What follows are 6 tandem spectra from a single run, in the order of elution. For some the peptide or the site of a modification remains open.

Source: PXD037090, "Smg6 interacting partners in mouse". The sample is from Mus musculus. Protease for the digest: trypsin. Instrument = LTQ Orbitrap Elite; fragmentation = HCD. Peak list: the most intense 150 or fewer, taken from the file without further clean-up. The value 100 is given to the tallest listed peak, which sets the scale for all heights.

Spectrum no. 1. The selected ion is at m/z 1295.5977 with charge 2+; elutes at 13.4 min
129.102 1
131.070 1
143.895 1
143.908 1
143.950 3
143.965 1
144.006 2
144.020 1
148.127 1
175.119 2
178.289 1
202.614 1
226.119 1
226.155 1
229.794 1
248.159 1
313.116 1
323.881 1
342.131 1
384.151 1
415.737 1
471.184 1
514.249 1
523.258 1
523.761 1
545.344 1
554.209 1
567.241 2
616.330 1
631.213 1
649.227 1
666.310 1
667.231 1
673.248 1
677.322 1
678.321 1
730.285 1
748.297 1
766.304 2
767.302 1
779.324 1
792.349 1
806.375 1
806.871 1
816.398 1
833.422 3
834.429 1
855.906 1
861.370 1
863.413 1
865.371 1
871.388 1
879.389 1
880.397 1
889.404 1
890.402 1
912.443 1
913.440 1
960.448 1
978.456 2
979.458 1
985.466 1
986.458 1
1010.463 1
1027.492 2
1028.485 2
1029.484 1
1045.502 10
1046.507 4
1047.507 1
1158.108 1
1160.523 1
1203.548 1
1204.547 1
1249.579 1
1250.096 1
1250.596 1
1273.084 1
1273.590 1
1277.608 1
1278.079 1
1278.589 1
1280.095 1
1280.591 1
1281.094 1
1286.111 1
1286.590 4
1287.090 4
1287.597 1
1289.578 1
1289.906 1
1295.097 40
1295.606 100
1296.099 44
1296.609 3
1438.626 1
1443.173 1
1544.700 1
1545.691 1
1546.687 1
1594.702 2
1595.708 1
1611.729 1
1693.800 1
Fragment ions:
175.119 y1
677.322 y6
833.422 y7
1045.502 y9
1160.523 y10
1289.578 y11
1611.729 y14
806.375 y14²⁺
855.906 y15²⁺
912.443 y16²⁺
667.231 b7
766.304 b8
879.389 b9
978.456 b10
1203.548 b12
1544.700 b15
816.398 y7-NH3
1027.492 y9-H2O
1028.485 y9-NH3
1594.702 y14-NH3
1693.800 y15-NH3
649.227 b7-H2O
748.297 b8-H2O
861.370 b9-H2O
960.448 b10-H2O
1286.111 p-H2O²⁺
1286.590 p-NH3²⁺
1295.097 p²⁺
226.119 internal-PQ
342.131 internal-PED
554.209 internal-PEDPD
567.241 internal-PQPED
678.321 y6+i
767.302 b8+i
806.871 y14²⁺+i
834.429 y7+i
880.397 b9+i
979.458 b10+i
1029.484 y9-NH3+i
1046.507 y9+i
1047.507 y9+2i
1204.547 b12+i
1287.090 p-NH3²⁺+i
1287.597 p-NH3²⁺+2i
1295.606 p²⁺+i
1296.099 p²⁺+2i
1296.609 p²⁺+3i
1545.691 b15+i
1546.687 b15+2i
1595.708 y14-NH3+i
Possible identities:
1. SC[Carbamidomethyl]SSSSAVIVPQPEDPDRANTSER via the M+1 peak - fairly confident
Modifications: carbamidomethylation on C2; Monoisotopic mass: 2588.1773 Da; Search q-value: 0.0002; Species: Mus musculus; Order taken from the database: S1-A7, P11-Q12, P16-D17, A19-E23

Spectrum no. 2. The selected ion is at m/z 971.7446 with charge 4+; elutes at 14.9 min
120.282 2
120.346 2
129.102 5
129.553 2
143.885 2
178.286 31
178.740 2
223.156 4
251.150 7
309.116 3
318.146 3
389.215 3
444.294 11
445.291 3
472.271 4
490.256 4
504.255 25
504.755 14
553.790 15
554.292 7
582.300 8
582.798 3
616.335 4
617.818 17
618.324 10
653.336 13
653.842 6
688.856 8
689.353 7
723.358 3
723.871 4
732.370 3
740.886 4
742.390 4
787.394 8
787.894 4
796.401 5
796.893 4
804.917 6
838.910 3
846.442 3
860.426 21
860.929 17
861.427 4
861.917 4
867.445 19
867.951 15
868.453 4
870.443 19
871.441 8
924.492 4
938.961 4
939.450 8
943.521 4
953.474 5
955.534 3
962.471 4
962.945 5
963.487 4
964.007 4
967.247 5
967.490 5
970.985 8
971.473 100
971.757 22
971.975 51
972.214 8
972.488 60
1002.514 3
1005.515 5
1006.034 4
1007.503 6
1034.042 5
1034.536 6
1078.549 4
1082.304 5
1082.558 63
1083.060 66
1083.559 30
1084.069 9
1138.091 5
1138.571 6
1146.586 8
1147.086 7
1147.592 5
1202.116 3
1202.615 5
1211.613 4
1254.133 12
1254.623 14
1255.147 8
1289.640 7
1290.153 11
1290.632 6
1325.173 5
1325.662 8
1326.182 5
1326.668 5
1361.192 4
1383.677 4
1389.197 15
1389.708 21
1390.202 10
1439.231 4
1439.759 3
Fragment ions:
444.294 y4
616.335 y6
846.442 y8
1383.677 y13
867.445 y16²⁺
1005.515 y18²⁺
1034.042 y19²⁺
1082.558 y20²⁺
1146.586 y21²⁺
1254.133 y23²⁺
1289.640 y24²⁺
1325.173 y25²⁺
1389.197 y27²⁺
742.390 b7
870.443 b8
1007.503 b9
504.255 b9²⁺
553.790 b10²⁺
582.300 b11²⁺
617.818 b12²⁺
653.336 b13²⁺
688.856 b14²⁺
732.370 b15²⁺
796.401 b16²⁺
860.426 b17²⁺
1138.091 y21-NH3²⁺
1202.116 y22-NH3²⁺
723.358 b15-H2O²⁺
787.394 b16-H2O²⁺
967.247 p-NH3⁴⁺
318.146 internal-PGY
504.755 b9²⁺+i
554.292 b10²⁺+i
582.798 b11²⁺+i
618.324 b12²⁺+i
653.842 b13²⁺+i
689.353 b14²⁺+i
787.894 b16-H2O²⁺+i
860.929 b17²⁺+i
861.427 b17²⁺+2i
867.951 y16²⁺+i
868.453 y16²⁺+2i
871.441 b8+i
967.490 p-NH3⁴⁺+i
1034.536 y19²⁺+i
1083.060 y20²⁺+i
1083.559 y20²⁺+2i
1084.069 y20²⁺+3i
1147.086 y21²⁺+i
1147.592 y21²⁺+2i
1202.615 y22-NH3²⁺+i
1389.708 y27²⁺+i
1390.202 y27²⁺+2i
Possible identities:
1. ARGQETVQHVGAAASQQPGYIPPRPQQSPTEGDLVGR via the M+1 peak - confident
Modifications: none; Monoisotopic mass: 3881.9521 Da; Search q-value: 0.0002; Species: Mus musculus; Order taken from the database: A1-V7, Y20-I21, P22-R24, P25-P29, T30-E31, G32-D33, L34-R37

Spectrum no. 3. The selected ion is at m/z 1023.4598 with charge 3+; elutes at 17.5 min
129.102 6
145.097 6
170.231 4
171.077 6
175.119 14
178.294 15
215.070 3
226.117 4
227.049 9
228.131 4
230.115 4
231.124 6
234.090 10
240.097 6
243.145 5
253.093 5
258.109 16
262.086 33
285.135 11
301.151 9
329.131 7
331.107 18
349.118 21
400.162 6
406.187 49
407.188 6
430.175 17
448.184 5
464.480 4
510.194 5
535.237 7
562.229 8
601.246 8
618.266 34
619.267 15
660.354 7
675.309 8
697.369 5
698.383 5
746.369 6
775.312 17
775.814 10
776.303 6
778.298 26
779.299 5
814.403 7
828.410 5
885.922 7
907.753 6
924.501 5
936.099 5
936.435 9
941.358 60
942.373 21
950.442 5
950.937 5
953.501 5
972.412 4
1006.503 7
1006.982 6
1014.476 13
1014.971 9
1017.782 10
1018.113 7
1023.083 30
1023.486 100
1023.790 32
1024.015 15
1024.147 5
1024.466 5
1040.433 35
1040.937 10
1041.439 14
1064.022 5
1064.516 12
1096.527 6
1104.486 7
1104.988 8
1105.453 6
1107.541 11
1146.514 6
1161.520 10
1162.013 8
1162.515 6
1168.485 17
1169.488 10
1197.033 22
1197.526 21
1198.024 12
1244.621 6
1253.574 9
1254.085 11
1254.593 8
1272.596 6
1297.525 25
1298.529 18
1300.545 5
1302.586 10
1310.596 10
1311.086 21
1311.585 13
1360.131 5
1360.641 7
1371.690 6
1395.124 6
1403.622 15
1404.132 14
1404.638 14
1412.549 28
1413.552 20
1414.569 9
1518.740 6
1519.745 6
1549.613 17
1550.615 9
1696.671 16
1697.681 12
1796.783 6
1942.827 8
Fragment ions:
175.119 y1
406.187 y3
618.266 y5
778.298 y6
941.358 y7
1040.433 y8
1168.485 y9
1297.525 y10
1412.549 y11
1549.613 y12
775.312 y12²⁺
1696.671 y13
1942.827 y15
1104.486 y17²⁺
1161.520 y18²⁺
1197.033 y19²⁺
1253.574 y20²⁺
1310.596 y21²⁺
1360.131 y22²⁺
936.099 y23³⁺
262.086 b2
349.118 b3
448.184 b4
562.229 b5
675.309 b6
1371.690 b12
1518.740 b13
828.410 b14²⁺
885.922 b15²⁺
950.442 b16²⁺
1014.476 b17²⁺
601.246 y5-NH3
1395.124 y23-NH3²⁺
331.107 b3-H2O
430.175 b4-H2O
1107.541 b10-H2O
234.090 a2
230.115 internal-EQ-CO
240.097 internal-EQ-H2O
243.145 internal-NK
253.093 internal-HD
258.109 internal-EQ
285.135 internal-HF
301.151 internal-SVN
400.162 internal-FHD
510.194 internal-HDEQ
407.188 y3+i
619.267 y5+i
775.814 y12²⁺+i
779.299 y6+i
936.435 y23³⁺+i
950.937 b16²⁺+i
1014.971 b17²⁺+i
1041.439 y8+i
1104.988 y17²⁺+i
1162.013 y18²⁺+i
1162.515 y18²⁺+2i
1169.488 y9+i
1197.526 y19²⁺+i
1198.024 y19²⁺+2i
1254.085 y20²⁺+i
1254.593 y20²⁺+2i
1298.529 y10+i
1311.086 y21²⁺+i
1311.585 y21²⁺+2i
1360.641 y22²⁺+i
1413.552 y11+i
1519.745 b13+i
1550.615 y12+i
1697.681 y13+i
Possible identities:
1. TC[Carbamidomethyl]SVNLANKHFVFHDEQVYC[Carbamidomethyl]PDC[Carbamidomethyl]AR via the M+1 peak - confident
Modifications: carbamidomethylation on C2, carbamidomethylation on C20 and carbamidomethylation on C23; Monoisotopic mass: 3066.3535 Da; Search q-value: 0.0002; Species: Mus musculus; Order taken from the database: T1-C2, K9-H10, F11-V12, P21-D22, C23-A24

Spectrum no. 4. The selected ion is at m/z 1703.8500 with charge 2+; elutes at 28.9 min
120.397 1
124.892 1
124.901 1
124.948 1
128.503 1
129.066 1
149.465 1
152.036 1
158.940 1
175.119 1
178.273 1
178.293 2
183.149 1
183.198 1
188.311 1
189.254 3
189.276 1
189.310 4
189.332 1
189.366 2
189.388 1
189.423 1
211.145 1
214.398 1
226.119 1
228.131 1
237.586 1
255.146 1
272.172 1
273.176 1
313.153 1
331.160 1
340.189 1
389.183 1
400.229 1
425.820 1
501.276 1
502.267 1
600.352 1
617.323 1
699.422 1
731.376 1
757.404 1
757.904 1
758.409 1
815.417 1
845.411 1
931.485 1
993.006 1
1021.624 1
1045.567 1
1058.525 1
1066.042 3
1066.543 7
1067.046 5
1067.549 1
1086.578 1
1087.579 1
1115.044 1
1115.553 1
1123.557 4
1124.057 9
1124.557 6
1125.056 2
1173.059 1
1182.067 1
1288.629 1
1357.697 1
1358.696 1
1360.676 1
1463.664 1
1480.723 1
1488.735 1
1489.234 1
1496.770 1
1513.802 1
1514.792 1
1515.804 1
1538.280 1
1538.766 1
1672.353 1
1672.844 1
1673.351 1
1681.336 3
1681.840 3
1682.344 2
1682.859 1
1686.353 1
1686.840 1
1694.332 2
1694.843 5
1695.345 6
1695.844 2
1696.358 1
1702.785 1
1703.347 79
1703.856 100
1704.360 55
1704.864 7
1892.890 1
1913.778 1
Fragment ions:
175.119 y1
272.172 y2
400.229 y3
501.276 y4
600.352 y5
699.422 y6
1086.578 y9
1357.697 y12
1513.802 y13
993.006 y17²⁺
1066.543 y18²⁺
1124.057 y19²⁺
1488.735 y25²⁺
1538.280 y26²⁺
331.160 b3
931.485 b8
1892.890 b16
255.146 y2-NH3
1496.770 y13-NH3
1115.044 y19-H2O²⁺
1115.553 y19-NH3²⁺
1173.059 y20-NH3²⁺
313.153 b3-H2O
1694.332 p-H2O²⁺
1694.843 p-NH3²⁺
1703.347 p²⁺
226.119 internal-PQ
389.183 internal-PQY
502.267 internal-PQYI
273.176 y2+i
1067.046 y18²⁺+i
1067.549 y18²⁺+2i
1087.579 y9+i
1124.557 y19²⁺+i
1125.056 y19²⁺+2i
1358.696 y12+i
1489.234 y25²⁺+i
1514.792 y13+i
1515.804 y13+2i
1695.345 p-NH3²⁺+i
1695.844 p-NH3²⁺+2i
1696.358 p-NH3²⁺+3i
1703.856 p²⁺+i
1704.360 p²⁺+2i
1704.864 p²⁺+3i
Possible identities:
1. TTQVPQYILDDFIQN[Deamidated]DRAAEC[Carbamidomethyl]NIVVTQPR via the M+1 peak - doubtful
2. TTQVPQ[Deamidated]YILDDFIQNDRAAEC[Carbamidomethyl]NIVVTQPR via the M+1 peak - doubtful
3. TTQVPQYILDDFIQ[Deamidated]NDRAAEC[Carbamidomethyl]NIVVTQPR via the M+1 peak - doubtful
4. TTQVPQYILDDFIQNDRAAEC[Carbamidomethyl]NIVVTQPR via the M+2 peak - doubtful
Species: Mus musculus

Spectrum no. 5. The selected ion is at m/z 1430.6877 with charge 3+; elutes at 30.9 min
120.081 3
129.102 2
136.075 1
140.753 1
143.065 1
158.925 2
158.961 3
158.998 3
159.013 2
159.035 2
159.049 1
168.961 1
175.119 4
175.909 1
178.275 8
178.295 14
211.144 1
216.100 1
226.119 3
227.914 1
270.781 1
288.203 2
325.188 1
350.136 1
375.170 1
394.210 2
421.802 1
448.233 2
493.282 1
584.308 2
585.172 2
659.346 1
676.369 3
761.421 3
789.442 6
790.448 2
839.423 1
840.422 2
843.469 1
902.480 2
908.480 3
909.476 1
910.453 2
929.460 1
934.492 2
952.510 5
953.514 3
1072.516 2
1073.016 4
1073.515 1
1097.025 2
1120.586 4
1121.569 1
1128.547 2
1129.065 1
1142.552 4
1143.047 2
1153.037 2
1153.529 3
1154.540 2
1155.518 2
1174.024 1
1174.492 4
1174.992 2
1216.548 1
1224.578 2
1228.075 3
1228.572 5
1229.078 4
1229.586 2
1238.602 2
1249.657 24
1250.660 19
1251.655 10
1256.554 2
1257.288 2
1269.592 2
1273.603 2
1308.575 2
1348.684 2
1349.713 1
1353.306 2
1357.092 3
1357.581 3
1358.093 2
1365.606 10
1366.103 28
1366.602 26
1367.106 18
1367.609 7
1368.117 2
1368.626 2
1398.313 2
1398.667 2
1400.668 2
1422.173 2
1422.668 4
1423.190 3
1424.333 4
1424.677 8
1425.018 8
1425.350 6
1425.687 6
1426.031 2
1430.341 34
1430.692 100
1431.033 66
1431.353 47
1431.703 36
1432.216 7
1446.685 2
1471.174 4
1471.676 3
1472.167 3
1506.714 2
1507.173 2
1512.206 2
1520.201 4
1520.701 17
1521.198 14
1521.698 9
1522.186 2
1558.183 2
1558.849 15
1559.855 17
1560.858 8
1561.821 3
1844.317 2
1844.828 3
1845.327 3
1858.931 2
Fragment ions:
175.119 y1
761.421 y7
908.480 y8
1249.657 y11
1558.849 y14
1422.173 y25²⁺
1446.685 b14
1858.931 b18
1142.552 b21²⁺
1228.572 b23²⁺
1308.575 b24²⁺
1366.103 b25²⁺
1471.174 b27²⁺
1520.701 b28²⁺
375.170 b4-H2O
1357.092 b25-H2O²⁺
1512.206 b28-NH3²⁺
1424.333 p-H2O³⁺
120.081 imm(F)
909.476 y8+i
1143.047 b21²⁺+i
1229.078 b23²⁺+i
1229.586 b23²⁺+2i
1250.660 y11+i
1251.655 y11+2i
1366.602 b25²⁺+i
1367.106 b25²⁺+2i
1367.609 b25²⁺+3i
1422.668 y25²⁺+i
1424.677 p-H2O³⁺+i
1425.018 p-H2O³⁺+2i
1425.350 p-H2O³⁺+3i
1471.676 b27²⁺+i
1472.167 b27²⁺+2i
1521.198 b28²⁺+i
1521.698 b28²⁺+2i
1559.855 y14+i
1560.858 y14+2i
Possible identities:
1. ASFSQGPIN[Deamidated]SANRDISVLQC[Carbamidomethyl]HGDC[Carbamidomethyl]DPLVPLMFGSLTVER via the M+1 peak - doubtful
2. ASFSQGPINSAN[Deamidated]RDISVLQC[Carbamidomethyl]HGDC[Carbamidomethyl]DPLVPLMFGSLTVER via the M+1 peak - doubtful
3. ASFSQGPINSANRDISVLQ[Deamidated]C[Carbamidomethyl]HGDC[Carbamidomethyl]DPLVPLMFGSLTVER via the M+1 peak - doubtful
4. ASFSQ[Deamidated]GPINSANRDISVLQC[Carbamidomethyl]HGDC[Carbamidomethyl]DPLVPLMFGSLTVER via the M+1 peak - doubtful
Species: Mus musculus

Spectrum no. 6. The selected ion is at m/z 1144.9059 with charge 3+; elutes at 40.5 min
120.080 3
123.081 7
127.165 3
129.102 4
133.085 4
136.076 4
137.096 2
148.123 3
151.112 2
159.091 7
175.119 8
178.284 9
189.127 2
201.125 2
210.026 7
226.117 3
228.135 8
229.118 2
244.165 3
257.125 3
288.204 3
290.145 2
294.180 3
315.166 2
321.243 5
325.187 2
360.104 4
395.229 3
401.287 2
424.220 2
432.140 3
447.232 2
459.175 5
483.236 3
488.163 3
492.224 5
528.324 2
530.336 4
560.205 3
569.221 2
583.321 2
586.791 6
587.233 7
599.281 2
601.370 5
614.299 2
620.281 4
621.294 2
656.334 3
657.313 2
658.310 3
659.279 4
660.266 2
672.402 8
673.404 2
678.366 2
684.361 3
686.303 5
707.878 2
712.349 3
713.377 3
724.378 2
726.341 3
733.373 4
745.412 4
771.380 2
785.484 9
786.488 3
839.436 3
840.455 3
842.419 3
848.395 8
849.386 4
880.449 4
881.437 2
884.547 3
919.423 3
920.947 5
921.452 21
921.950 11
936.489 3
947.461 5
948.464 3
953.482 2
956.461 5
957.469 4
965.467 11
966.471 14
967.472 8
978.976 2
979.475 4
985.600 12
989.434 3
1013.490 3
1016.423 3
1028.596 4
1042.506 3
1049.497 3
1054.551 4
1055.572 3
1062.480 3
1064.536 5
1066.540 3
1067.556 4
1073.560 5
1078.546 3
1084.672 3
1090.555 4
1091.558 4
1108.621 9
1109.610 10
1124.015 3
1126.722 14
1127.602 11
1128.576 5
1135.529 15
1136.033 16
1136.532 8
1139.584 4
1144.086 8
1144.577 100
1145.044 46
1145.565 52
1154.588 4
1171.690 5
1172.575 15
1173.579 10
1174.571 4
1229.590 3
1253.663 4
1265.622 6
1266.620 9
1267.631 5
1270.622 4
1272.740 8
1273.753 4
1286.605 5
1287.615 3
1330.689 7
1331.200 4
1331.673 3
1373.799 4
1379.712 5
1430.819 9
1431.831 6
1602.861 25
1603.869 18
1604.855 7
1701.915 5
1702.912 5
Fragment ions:
175.119 y1
290.145 y2
492.224 y4
620.281 y5
733.373 y6
848.395 y7
947.461 y8
1172.575 y10
586.791 y10²⁺
1286.605 y11
583.321 b7
1054.551 b12
136.076 imm(Y)
159.091 imm(W)
948.464 y8+i
1173.579 y10+i
1287.615 y11+i
Possible identities:
1. AGGLGINLATADVVILYDSDWNPQVDLQAMDR via the M+2 peak - fairly confident
2. AGGLGIN[Deamidated]LATADVVILYDSDWNPQVDLQAMDR via the M+1 peak - doubtful
Modifications: none; Monoisotopic mass: 3429.6875 Da; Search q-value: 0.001; Species: Mus musculus; Order taken from the database: A1-N7, L8-D12, V13-W21, P23-Q24, A29-M30